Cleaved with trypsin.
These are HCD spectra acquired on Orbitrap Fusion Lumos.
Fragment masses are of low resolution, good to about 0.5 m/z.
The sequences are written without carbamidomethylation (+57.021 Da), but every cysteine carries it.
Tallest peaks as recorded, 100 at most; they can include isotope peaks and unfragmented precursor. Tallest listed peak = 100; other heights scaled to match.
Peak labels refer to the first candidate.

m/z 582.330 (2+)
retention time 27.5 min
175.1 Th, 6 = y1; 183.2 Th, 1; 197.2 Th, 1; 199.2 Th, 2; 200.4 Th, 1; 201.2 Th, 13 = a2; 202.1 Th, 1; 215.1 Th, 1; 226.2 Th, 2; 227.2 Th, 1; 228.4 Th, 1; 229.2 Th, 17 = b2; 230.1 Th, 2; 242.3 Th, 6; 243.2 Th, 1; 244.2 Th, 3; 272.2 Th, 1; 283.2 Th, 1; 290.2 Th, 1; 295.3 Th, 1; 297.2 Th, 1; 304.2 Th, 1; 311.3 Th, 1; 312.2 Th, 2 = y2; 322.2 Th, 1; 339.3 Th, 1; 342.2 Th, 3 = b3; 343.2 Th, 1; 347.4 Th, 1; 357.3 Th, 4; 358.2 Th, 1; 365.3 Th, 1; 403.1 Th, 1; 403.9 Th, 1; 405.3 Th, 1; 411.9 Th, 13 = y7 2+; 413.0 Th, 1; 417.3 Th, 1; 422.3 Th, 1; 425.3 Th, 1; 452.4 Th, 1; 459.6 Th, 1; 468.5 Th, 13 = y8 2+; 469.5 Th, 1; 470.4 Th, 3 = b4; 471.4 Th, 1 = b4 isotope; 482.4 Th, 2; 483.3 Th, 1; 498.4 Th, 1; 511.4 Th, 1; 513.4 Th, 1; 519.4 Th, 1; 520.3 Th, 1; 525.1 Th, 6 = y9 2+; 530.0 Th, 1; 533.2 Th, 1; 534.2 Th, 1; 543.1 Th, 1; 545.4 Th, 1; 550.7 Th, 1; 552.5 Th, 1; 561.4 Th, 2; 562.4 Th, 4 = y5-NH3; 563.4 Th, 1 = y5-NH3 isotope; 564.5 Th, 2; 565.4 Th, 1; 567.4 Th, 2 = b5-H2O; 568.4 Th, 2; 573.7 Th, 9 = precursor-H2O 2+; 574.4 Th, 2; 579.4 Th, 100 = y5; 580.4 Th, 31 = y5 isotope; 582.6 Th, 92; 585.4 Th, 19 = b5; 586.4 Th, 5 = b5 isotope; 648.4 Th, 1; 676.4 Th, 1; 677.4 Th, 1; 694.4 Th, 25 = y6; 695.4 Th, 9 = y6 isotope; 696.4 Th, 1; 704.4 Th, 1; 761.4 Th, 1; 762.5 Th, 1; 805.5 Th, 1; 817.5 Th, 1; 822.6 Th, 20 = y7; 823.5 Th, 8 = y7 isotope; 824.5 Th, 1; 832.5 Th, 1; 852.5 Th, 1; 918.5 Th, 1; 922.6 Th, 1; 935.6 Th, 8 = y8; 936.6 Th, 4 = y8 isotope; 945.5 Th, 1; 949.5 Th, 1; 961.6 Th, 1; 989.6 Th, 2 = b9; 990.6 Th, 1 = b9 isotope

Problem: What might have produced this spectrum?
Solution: DLLKDPGLHR, 99%

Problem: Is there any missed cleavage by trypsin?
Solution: Number missed: 1, directly after K4.

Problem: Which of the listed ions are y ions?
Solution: y1, y2, y5, y6, y7, y8 and y9.